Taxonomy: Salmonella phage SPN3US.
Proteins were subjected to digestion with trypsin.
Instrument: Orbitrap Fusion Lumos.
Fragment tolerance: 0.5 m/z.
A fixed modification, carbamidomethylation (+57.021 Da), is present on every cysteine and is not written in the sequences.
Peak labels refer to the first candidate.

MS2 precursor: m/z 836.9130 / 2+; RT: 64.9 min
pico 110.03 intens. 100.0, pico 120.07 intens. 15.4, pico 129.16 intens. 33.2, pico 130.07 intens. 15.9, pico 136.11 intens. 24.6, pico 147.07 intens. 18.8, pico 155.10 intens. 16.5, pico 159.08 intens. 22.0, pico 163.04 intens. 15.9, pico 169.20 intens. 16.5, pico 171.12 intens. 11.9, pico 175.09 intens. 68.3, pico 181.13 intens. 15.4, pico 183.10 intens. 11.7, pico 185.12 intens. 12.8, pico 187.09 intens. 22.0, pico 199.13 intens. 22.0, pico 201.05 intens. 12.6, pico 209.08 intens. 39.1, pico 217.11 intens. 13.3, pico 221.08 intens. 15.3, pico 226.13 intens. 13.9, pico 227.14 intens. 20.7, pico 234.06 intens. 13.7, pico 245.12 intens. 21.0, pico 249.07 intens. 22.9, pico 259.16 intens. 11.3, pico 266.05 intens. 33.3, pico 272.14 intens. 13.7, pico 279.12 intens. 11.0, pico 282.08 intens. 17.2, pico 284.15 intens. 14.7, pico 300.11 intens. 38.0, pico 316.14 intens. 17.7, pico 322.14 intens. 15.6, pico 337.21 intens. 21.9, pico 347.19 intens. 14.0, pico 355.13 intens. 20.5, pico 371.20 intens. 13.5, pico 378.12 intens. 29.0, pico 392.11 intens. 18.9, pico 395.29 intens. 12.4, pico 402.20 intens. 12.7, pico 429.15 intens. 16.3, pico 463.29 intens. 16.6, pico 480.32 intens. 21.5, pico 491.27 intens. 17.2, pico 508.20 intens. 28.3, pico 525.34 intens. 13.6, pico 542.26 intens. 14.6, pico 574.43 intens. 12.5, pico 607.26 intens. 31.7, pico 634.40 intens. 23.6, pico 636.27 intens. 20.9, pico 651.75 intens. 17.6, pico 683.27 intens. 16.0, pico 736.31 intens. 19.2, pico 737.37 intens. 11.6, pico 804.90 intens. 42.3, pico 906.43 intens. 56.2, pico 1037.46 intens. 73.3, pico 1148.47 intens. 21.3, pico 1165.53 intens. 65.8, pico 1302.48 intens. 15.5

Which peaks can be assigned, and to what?
175.09 y1 +R
607.26 y5
736.31 y6 +E
906.43 y8 +GI
1037.46 y9 +M
1165.53 y10 +Q
1302.48 y11 +H
651.75 y11++
187.09 b2 +DA
300.11 b3 +I
371.20 b4 +A
508.20 b5 +H
636.27 b6 +Q
1148.47 y10-NH3
282.08 b3-H2O
159.08 a2
272.14 a3
110.03 immonium H
737.37 y6 isotope

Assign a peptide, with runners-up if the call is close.
DAIAHQMGIESLMTR
Posterior probability: 99%

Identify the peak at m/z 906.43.
At m/z 906.43 the ion is y8, which denotes the last 8 residues (GIESLMTR), charge 1+.

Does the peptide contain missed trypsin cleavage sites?
None were missed.

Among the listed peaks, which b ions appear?
b2, b3, b4, b5 and b6.